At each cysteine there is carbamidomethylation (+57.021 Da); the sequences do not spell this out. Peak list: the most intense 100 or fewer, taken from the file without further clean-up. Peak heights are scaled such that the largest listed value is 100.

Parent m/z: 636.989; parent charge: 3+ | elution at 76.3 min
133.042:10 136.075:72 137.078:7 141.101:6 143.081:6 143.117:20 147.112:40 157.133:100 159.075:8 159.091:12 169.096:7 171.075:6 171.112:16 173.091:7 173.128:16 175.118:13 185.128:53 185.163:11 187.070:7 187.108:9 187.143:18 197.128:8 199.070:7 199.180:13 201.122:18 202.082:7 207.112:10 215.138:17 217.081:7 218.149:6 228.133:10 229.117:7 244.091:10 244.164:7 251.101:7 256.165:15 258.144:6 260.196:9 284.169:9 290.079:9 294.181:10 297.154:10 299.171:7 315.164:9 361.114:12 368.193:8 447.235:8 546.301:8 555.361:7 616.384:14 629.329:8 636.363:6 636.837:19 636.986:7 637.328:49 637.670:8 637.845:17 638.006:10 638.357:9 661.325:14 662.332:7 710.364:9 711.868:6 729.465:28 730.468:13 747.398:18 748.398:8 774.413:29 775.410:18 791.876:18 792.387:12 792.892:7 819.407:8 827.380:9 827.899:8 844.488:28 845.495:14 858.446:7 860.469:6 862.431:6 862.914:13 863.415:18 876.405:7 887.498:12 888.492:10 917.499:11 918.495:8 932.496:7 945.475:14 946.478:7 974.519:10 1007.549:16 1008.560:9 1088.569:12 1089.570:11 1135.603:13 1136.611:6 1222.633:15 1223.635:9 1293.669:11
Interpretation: AIAACEASGAYDLAERLK (secure, 99%)
PTMs: only the fixed ones; Molecular formula: C81H133N23O28S; Monoisotopic mass: 1907.9411 Da; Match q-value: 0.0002; Order not fixed by the main ion series: A1-I2, G9-A10, A14-R16
Marked peaks: immonium C(cam) 133.042; immonium Y 136.075; immonium Y M+1 137.078; y1+ 147.112; a2+ 157.133; b2+ 185.128; b3+ 256.165; y2+ 260.196; int ACE 361.114; y5+ 616.384; precursor+++ 636.986; y13++ 711.868; y6+ 729.465; y6+ M+1 730.468; y14++ 791.876; y15++ 827.380; y7+ 844.488; y7+ M+1 845.495; y16++ 862.914; y16++ M+1 863.415; y8+ 1007.549; y8+ M+1 1008.560; y10+ 1135.603; y10+ M+1 1136.611; y11+ 1222.633; y11+ M+1 1223.635; y12+ 1293.669

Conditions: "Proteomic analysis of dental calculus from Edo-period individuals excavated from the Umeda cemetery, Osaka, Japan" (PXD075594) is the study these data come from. Calculus (<10 mg) decalcified with EDTA (Tryps-IN protocol); EDTA supernatant and washed pellet fractions digested with trypsin and Lys-C, C18 StageTip cleanup; LC-MS/MS on Orbitrap Q Exactive Plus. Sample details: organism: Homo sapiens; material: dental calculus (archaeological). The digest was prepared with trypsin. The peptide ions were fragmented by HCD; the mass spectrometer was Q Exactive Plus.